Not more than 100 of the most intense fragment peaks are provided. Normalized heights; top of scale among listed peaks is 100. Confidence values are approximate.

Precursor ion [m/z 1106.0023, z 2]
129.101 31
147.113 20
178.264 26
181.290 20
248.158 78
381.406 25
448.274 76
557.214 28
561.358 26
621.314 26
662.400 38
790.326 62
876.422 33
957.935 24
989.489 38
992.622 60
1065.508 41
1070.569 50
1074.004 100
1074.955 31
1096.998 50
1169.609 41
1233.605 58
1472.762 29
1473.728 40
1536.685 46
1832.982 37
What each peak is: {"y1 +K": 147.11, "y2 +T": 248.16, "y4 +SL": 448.27, "y5 +L": 561.36, "y6 +T": 662.40, "y11": 1233.61, "y14 +DST": 1536.69, "y16++ +SK": 876.42, "b7": 790.33, "y1-H2O": 129.10, "p-CH4SO++": 1074.00, "p-H2O++": 1097.00}
Shortlist:
- TDQDSKDSTYSM[+15.9949]SSTLSLTK, 90%
Monoisotopic mass: 2209.9896 Da
Precursor mass error: +0.2 ppm
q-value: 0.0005
Termini: one end was not made by the enzyme

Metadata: Sample details: organism: Saccharomyces cerevisiae. Proteins were subjected to digestion with trypsin. Peptide fragmentation: HCD.